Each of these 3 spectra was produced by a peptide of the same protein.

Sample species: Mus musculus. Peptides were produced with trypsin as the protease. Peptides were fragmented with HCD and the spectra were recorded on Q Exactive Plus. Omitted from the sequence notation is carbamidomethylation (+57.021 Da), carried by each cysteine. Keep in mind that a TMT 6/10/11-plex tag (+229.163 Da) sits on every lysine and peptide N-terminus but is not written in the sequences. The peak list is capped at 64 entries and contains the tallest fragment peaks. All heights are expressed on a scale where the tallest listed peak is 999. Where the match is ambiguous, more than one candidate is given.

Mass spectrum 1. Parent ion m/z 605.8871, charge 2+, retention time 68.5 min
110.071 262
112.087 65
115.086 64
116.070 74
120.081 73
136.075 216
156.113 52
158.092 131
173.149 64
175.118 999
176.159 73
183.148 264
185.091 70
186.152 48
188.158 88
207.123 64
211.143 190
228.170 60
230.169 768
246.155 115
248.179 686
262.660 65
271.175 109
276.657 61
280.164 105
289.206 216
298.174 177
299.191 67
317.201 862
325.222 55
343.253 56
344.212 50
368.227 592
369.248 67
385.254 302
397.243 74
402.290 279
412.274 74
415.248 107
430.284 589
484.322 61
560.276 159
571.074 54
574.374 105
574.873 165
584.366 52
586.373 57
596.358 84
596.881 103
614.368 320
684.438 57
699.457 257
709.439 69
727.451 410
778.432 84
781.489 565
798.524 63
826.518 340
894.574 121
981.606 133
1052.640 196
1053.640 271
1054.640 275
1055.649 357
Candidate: SLPSLVPLR
Estimated probability: 0.99
What each peak is: 175.118 y1 | 317.201 b1 | 230.169 whole tag | 368.227 y3-17 | 430.284 b2 | 781.489 y7 | 727.451 b5 | 826.518 b6 | 614.368 b4 | 385.254 y3 | 402.290 a2 | 183.148 internal-LP-28 | 699.457 a5 | 289.206 a1 | 211.143 internal-LP | 298.174 internal-LPS | 158.092 y1-17 | 894.574 y8 | 271.175 y2-17 | 280.164 internal-LPS-18 | 596.881 parent-18^2 | 596.358 b4-18 | 397.243 internal-PSLV | 412.274 b2-18 | 185.091 internal-PS | 709.439 b5-18 | 112.087 R-17 immonium | 798.524 a6 | 484.322 y4 | 586.373 a4 | 684.438 y6

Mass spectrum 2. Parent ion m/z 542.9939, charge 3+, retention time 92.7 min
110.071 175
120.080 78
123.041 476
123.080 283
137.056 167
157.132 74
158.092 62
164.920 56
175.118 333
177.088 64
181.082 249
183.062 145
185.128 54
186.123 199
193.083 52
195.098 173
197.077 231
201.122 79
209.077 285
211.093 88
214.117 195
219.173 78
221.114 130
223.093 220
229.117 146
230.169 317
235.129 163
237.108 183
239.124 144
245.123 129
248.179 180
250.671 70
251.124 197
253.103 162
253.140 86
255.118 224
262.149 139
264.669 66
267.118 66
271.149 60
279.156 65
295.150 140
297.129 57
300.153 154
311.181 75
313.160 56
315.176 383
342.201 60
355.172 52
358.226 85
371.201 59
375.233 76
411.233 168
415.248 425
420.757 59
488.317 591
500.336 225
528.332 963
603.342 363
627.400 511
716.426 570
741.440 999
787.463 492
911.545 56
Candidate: QGLVNVALDILSR
Estimated probability: 0.99
What each peak is: 741.440 b5 | 528.332 b3 | 488.317 y4 | 716.426 y6 | 627.400 b4 | 787.463 y7 | 415.248 b2 | 603.342 y5 | 175.118 y1 | 230.169 whole tag | 500.336 a3 | 186.123 internal-VN-28 | 214.117 internal-VN | 300.153 internal-ALD | 229.117 internal-LD | 262.149 y2 | 245.123 y2-17 | 358.226 b1 | 201.122 internal-LS | 375.233 y3 | 157.132 internal-AL-28 | 158.092 y1-17 | 342.201 internal-LDI | 911.545 b7 | 185.128 internal-AL

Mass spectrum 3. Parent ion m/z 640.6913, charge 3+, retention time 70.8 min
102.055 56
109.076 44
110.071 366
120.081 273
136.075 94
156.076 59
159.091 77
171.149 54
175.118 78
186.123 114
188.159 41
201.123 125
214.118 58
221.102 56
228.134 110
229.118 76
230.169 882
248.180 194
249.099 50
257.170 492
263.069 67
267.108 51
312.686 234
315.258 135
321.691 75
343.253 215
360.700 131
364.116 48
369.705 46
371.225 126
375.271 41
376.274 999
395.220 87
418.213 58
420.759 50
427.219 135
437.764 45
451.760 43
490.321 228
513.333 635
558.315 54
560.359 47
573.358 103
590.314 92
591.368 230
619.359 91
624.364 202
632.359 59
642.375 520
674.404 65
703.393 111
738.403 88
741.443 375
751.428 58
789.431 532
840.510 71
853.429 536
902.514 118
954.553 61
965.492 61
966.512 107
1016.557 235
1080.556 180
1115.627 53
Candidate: LFTM[+15.9949]DLNVVEHK
Estimated probability: 0.99
What each peak is: 376.274 y1 | 230.169 whole tag | 513.333 y2 | 853.429 b5 | 789.431 b5-64 | 642.375 y3 | 257.170 y2^2 | 741.443 y4 | 110.071 H immonium | 120.081 F immonium | 1016.557 b7-64 | 312.686 y3-18^2 | 591.368 b3 | 490.321 b2 | 343.253 b1 | 624.364 y3-18 | 1080.556 b7 | 315.258 a1 | 371.225 y4^2 | 201.123 internal-DL-28 | 902.514 b6-64 | 186.123 internal-NV-28 | 228.134 internal-LN | 966.512 b6 | 573.358 b3-18 | 619.359 parent-64^3 | 738.403 b4 | 229.118 internal-DL | 321.691 y3^2 | 840.510 y5 | 263.069 internal-M[+15.9949]D | 674.404 b4-64 | 954.553 y6 | 214.118 internal-NV | 102.055 E immonium | 1115.627 b8-64 | 267.108 internal-EH | 249.099 internal-EH-18 | 420.759 y5^2 | 364.116 internal-TM[+15.9949]D

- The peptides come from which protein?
  Transformation/transcription domain-associated protein (Trrap, Q80YV3).